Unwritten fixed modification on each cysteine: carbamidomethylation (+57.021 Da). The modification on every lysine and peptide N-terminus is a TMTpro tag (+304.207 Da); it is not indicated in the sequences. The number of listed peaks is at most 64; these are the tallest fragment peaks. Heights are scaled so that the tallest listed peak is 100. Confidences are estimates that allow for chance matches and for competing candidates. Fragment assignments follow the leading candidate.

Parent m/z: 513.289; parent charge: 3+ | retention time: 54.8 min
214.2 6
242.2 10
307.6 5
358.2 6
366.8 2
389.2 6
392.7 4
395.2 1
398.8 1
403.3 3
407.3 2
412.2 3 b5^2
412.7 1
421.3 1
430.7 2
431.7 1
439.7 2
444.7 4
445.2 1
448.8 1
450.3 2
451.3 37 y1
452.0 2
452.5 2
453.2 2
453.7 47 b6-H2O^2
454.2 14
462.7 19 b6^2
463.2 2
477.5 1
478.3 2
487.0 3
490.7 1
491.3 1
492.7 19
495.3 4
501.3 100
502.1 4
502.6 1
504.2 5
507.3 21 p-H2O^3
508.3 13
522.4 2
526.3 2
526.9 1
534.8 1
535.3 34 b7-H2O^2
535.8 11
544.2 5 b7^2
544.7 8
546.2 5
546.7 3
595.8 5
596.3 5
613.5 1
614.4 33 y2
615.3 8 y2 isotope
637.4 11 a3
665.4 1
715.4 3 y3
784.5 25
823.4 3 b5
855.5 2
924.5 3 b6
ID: SICGTTYK
ID confidence: near certain, 99%
Explained intensity: 42%; Backbone bonds with an ion: 3 of 7; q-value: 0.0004; From protein: Pyruvate kinase (KY5_5549c, A0A291QGB3)

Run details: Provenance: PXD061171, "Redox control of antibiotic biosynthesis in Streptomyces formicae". Sample species: Streptomyces formicae. The sample: material: whole-cell biomass; medium: SFM agar; time: 5 days growth. Proteolysis: trypsin. Precursors were fragmented using CID; instrument: Orbitrap Eclipse. Fragment m/z values are accurate only to about 0.5.